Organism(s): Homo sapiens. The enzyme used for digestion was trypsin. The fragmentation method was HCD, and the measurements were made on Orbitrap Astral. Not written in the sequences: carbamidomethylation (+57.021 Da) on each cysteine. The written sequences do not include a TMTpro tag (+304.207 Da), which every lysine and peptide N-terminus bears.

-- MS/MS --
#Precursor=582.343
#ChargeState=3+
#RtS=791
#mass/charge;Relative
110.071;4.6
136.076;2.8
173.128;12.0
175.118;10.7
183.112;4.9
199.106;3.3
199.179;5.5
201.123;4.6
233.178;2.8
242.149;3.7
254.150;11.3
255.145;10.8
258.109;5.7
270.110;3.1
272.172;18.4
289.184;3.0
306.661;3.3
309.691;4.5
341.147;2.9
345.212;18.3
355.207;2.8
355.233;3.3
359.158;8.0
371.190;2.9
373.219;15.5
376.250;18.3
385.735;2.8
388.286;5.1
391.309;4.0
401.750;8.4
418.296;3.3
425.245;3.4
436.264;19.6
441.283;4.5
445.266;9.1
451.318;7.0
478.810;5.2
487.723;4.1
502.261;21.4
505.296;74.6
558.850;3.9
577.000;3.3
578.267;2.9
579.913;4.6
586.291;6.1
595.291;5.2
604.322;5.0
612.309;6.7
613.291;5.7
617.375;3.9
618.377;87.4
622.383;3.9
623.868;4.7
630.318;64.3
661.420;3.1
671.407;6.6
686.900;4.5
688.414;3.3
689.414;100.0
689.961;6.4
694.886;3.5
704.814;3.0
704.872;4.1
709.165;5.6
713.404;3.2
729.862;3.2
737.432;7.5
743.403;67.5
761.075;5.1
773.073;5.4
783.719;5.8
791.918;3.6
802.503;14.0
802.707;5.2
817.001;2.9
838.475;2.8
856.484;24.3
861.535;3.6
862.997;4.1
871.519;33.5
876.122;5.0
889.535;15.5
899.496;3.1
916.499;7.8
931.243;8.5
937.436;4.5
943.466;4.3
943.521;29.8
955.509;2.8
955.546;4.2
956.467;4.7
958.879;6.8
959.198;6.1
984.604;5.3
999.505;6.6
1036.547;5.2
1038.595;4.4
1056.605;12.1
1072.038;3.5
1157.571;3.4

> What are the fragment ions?
* 173.13 = internal-LS-CO
* 175.12 = y1
* 183.11 = internal-LS-H2O
* 199.11 = internal-TP
* 201.12 = internal-LS
* 242.15 = internal-LQ
* 255.15 = y2-NH3
* 258.11 = internal-QE
* 272.17 = y2
* 306.66 = y5-H2O++
* 341.15 = internal-QET-H2O
* 355.21 = y3-H2O
* 355.23 = internal-LLQ
* 359.16 = internal-QET
* 371.19 = internal-LQE
* 373.22 = y3
* 376.25 = b1
* 502.26 = y4
* 505.30 = b2
* 612.31 = y5-H2O
* 613.29 = y5-NH3
* 618.38 = b3
* 630.32 = y5
* 661.42 = a4
* 671.41 = b4-H2O
* 689.41 = b4
* 743.40 = y6
* 802.50 = b5
* 838.48 = y7-H2O
* 856.48 = y7
* 861.54 = a6
* 871.52 = b6-H2O
* 889.54 = b6
* 943.52 = y8
* 984.60 = b7-H2O
* 1038.60 = y9-H2O
* 1056.61 = y9

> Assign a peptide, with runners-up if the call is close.
AELALSLLQETPR (high, 99%)

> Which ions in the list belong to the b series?
b1, b2, b3, b4, b5 and b6.

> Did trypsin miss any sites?
The peptide contains none.

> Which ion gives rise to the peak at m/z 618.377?
Ion b3 is the peak at m/z 618.377: the first 3 residues (AEL), charge 1+.

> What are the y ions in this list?
y1, y2, y3, y4, y5, y6, y7, y8 and y9.